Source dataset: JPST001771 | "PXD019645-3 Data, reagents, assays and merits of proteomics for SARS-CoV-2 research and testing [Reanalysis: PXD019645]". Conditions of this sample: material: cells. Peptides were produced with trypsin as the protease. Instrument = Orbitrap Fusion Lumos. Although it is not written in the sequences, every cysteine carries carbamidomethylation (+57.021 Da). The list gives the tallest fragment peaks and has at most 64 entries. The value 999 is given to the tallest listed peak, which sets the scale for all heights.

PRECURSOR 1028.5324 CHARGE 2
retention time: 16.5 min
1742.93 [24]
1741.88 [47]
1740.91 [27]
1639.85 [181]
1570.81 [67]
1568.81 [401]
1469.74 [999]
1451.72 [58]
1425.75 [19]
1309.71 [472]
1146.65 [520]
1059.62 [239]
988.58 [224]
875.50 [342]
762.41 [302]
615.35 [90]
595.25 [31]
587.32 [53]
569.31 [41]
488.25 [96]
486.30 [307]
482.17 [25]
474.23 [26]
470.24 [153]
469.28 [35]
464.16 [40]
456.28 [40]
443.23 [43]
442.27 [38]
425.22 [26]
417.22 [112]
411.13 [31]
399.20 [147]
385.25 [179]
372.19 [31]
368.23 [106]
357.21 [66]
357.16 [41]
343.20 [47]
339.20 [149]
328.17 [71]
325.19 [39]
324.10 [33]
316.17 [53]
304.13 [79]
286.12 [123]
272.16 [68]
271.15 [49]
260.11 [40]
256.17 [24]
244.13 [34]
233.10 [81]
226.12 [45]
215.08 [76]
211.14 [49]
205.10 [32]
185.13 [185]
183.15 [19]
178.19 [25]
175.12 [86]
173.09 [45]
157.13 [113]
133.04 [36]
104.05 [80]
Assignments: 175.12 -> y1 +R, 385.25 -> y3 +PL, 486.30 -> y4 +T, 615.35 -> y5 +E, 762.41 -> y6 +F, 875.50 -> y7 +I, 988.58 -> y8 +I, 1059.62 -> y9 +A, 1146.65 -> y10 +S, 1309.71 -> y11 +Y, 1469.74 -> y12 +C, 1568.81 -> y13 +V, 1639.85 -> y14 +A, 1740.91 -> y15 +T, 185.13 -> b2 +AL, 316.17 -> b3 +M, 417.22 -> b4 +T, 488.25 -> b5 +A, 587.32 -> b6 +V, 368.23 -> y3-NH3, 469.28 -> y4-NH3, 1451.72 -> y12-H2O, 399.20 -> b4-H2O, 470.24 -> b5-H2O, 569.31 -> b6-H2O, 157.13 -> a2, 173.09 -> internal-TA, 183.15 -> internal-PL-CO, 205.10 -> internal-MT-CO, 211.14 -> internal-PL, 215.08 -> internal-MT-H2O, 233.10 -> internal-MT, 260.11 -> internal-VC, 272.16 -> internal-TAV, 286.12 -> internal-MTA-H2O, 304.13 -> internal-MTA, 324.10 -> internal-CY, 411.13 -> internal-CYS, 482.17 -> internal-CYSA, 104.05 -> imm M, 133.04 -> imm C(cam)
Possible peptides:
  ALMTAVCYSAIIFETPLR [very strong, 99%]
Elemental formula: C93H150N22O26S2; Calculated mass: 2055.0533 Da; Precursor error: -1.5 ppm; Share of listed intensity explained: 86%; Observed mass: 2055.050 Da; Residues the ladder does not order: A1-L2, P16-L17